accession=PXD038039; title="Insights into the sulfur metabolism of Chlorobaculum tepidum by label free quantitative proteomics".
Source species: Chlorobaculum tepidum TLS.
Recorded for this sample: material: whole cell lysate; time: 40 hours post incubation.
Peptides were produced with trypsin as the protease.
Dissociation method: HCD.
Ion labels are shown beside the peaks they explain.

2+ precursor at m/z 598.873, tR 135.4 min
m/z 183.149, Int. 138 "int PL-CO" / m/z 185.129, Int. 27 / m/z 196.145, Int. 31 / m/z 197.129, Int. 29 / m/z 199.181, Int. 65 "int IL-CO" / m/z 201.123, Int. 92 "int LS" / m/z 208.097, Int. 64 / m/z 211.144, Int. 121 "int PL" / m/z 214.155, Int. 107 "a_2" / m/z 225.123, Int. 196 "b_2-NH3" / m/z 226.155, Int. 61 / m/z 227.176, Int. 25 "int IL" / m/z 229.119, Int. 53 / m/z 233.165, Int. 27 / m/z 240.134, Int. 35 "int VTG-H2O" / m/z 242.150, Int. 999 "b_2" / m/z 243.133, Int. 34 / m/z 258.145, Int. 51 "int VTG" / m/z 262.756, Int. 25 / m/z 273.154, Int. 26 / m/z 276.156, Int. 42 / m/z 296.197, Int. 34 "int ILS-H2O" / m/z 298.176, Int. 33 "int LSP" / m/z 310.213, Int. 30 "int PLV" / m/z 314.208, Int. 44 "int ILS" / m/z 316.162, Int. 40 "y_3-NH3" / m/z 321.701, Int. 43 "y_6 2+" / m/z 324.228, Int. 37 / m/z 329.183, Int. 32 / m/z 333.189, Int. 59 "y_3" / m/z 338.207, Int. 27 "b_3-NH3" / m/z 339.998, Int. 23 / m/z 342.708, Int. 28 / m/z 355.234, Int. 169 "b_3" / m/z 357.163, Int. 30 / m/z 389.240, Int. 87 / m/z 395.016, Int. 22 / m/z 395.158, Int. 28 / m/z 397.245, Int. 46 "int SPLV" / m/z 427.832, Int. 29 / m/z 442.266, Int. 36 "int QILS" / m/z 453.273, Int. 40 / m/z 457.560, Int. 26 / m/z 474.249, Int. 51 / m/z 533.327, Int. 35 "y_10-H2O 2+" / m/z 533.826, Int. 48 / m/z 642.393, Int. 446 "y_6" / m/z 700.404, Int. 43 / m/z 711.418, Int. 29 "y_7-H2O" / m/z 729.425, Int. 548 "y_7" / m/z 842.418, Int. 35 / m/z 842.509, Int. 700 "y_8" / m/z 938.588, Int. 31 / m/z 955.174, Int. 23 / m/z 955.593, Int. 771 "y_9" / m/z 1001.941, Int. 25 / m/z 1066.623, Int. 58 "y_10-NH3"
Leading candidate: LQILSPLVTGR
ID confidence: very strong
Explained intensity: 82%
Bond coverage: 5 of 10
Protein: UvrABC system protein A (uvrA1, Q8KBU3)
Precursor neutral mass: 1195.731 Da